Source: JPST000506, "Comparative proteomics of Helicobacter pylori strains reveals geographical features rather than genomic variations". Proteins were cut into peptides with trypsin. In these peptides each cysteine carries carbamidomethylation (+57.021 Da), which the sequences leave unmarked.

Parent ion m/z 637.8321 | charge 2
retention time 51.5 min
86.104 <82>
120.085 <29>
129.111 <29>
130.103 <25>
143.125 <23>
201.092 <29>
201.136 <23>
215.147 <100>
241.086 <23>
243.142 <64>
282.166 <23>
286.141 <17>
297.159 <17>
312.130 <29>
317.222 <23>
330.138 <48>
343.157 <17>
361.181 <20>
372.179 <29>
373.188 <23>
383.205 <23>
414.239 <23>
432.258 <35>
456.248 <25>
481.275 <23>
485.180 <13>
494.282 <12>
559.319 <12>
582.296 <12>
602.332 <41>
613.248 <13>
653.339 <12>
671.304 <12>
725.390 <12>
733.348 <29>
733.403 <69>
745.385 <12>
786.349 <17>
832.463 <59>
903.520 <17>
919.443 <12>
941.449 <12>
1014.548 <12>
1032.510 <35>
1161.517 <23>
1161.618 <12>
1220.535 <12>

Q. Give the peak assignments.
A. 317.22 -> y3 | 432.26 -> y4 | 602.33 -> y6 | 733.40 -> y7 | 832.46 -> y8 | 903.52 -> y9 | 1032.51 -> y10 | 1161.62 -> y11 | 243.14 -> b2 | 372.18 -> b3 | 414.24 -> y4-H2O | 1014.55 -> y10-H2O | 215.15 -> a2 | 201.09 -> internal EA | 286.14 -> internal GID | 330.14 -> internal EEA

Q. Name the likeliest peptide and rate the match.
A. IEEAVMGIDGIK (confidence 0.99)

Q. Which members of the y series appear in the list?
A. y3, y4, y6, y7, y8, y9, y10 and y11.